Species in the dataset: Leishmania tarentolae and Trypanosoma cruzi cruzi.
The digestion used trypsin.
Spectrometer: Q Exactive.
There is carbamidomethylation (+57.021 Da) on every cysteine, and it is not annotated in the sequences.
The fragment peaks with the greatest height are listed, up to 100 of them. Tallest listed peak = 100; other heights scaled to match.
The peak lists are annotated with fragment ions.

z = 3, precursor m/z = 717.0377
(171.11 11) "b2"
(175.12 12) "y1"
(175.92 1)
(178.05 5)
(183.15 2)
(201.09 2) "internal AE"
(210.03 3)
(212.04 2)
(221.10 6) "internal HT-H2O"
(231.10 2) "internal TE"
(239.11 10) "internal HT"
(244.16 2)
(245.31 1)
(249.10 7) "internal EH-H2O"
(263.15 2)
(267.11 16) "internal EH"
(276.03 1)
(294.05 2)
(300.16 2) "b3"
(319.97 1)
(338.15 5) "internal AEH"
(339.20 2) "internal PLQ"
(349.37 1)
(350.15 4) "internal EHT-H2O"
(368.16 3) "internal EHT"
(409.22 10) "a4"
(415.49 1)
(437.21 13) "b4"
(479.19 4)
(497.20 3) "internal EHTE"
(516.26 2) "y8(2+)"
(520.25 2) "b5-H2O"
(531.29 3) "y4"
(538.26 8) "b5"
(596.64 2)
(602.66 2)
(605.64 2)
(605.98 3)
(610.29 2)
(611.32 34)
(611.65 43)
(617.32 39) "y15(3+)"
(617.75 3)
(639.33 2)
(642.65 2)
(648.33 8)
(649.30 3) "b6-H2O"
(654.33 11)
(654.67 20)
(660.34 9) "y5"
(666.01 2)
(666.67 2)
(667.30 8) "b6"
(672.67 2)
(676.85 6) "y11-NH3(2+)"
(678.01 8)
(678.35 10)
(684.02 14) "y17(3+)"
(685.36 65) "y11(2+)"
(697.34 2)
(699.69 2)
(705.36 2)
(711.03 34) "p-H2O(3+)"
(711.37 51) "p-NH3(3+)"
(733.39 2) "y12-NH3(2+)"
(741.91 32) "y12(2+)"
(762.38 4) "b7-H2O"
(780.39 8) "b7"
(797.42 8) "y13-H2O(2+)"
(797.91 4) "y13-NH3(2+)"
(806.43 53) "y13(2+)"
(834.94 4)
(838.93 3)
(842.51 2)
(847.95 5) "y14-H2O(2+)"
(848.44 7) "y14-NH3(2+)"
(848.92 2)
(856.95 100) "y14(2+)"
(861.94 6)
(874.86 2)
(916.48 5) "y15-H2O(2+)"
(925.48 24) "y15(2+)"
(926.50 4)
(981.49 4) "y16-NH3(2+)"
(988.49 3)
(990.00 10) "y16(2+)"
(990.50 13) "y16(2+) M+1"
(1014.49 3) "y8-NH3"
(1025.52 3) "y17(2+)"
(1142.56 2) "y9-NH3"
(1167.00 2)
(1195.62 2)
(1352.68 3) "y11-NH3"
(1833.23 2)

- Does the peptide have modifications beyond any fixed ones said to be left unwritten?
  Nope.

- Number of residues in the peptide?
  A total of 18 residues.

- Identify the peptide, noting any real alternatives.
  VAEHTEIPLQNTREVQER
Confidence: near certain, 99%